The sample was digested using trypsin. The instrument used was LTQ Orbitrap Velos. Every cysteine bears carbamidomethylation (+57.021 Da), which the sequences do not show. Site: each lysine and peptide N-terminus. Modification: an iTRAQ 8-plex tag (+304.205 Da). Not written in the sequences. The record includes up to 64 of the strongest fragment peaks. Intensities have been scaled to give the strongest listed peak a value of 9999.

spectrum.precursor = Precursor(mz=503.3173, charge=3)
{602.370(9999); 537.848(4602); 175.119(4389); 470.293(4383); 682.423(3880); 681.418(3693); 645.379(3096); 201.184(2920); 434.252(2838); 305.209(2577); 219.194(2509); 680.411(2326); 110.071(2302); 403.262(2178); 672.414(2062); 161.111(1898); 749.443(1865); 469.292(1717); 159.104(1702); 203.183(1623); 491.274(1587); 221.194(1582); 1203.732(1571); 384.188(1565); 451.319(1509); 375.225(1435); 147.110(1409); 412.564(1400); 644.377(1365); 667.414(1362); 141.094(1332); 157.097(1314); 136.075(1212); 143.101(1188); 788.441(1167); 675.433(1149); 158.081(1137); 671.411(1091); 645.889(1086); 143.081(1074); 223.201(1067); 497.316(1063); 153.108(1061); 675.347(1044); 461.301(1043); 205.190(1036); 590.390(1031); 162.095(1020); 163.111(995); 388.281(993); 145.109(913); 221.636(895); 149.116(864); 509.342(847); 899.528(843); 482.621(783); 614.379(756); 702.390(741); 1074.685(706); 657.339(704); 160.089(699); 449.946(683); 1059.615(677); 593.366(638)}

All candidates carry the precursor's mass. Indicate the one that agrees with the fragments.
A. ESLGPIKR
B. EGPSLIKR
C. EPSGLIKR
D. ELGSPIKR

Answer: B (EGPSLIKR). Matched b and y ions by option: 6 for A, 8 for B, 6 for C and 6 for D.

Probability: 95%
Annotation: 175.119 y1; 305.209 whole tag; 434.252 b1; 491.274 b2; 497.316 p-H2O^3; 509.342 y6^2; 537.848 y7^2; 590.390 y2-NH3; 667.414 b7^2; 788.441 b5; 1074.685 y7